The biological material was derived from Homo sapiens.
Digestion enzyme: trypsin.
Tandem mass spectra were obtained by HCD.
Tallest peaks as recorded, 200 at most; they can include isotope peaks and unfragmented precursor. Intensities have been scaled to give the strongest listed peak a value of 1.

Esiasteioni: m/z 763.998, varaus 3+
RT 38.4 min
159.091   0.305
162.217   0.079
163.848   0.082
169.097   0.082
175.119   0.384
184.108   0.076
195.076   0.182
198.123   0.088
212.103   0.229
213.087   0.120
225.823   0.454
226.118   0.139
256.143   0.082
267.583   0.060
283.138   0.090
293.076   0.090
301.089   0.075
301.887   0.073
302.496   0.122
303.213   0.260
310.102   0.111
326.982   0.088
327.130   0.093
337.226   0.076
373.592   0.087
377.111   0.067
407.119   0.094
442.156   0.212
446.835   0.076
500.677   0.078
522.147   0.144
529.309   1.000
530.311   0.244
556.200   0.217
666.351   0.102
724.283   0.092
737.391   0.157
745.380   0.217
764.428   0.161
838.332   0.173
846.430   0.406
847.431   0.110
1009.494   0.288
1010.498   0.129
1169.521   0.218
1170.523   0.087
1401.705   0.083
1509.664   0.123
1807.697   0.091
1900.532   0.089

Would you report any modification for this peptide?
Yes, it is modified: carbamidomethylation on C11.

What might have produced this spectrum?
NPDNDPQGPWC[Carbamidomethyl]YTTDPEKR - 99%

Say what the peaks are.
- y(1), 175.119
- y(2), 303.213
- y(4), 529.309
- y(6), 745.380
- y(7), 846.430
- y(8), 1009.494
- y(9), 1169.521
- y(12), 1509.664
- b(2), 212.103
- b(3), 327.130
- b(5), 556.200
- b(8), 838.332
- b(2)-NH3, 195.076
- b(3)-NH3, 310.102
- a(2), 184.108
- int(PQ-CO), 198.123
- int(PD), 213.087
- int(PQ), 226.118
- int(PQG), 283.138
- int(PDND), 442.156
- immonium W, 159.091
- y(4) 13C, 530.311
- y(7) 13C, 847.431
- y(8) 13C, 1010.498
- y(9) 13C, 1170.523